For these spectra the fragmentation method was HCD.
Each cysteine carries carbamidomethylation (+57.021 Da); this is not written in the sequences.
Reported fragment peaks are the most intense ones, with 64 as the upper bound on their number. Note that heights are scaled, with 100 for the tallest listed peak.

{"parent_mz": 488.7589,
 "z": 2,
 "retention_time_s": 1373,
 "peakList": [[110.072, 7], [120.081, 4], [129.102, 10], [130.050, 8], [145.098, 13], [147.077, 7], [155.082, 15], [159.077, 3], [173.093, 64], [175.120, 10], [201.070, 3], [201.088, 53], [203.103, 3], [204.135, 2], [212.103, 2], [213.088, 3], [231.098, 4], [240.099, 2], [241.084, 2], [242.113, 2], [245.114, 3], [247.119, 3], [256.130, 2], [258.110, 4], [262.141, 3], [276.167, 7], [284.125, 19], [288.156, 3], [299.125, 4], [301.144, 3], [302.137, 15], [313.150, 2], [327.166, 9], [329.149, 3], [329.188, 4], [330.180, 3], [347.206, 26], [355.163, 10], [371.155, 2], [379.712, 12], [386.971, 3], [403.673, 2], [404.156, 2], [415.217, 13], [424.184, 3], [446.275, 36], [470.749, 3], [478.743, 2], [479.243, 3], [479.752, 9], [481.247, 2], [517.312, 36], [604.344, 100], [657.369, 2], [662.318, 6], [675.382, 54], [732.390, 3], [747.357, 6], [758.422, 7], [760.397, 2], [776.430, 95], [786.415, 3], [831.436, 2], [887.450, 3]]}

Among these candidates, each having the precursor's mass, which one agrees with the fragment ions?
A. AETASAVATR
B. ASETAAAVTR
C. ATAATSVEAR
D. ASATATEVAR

AETASAVATR, candidate A.

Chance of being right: 99%
Fragment annotation: internal AS at 159.077, a2 at 173.093, y1 at 175.120, b2 at 201.088, internal ET-CO at 203.103, internal ET-H2O at 213.088, internal ET at 231.098, y2 at 276.167, b3-H2O at 284.125, b3 at 302.137, y3-NH3 at 330.180, y3 at 347.206, b4-H2O at 355.163, y8-H2O²⁺ at 379.712, y4 at 446.275, precursor-H2O²⁺ at 479.752, y5 at 517.312, y6 at 604.344, y7-H2O at 657.369, y7 at 675.382, y8-H2O at 758.422, y8 at 776.430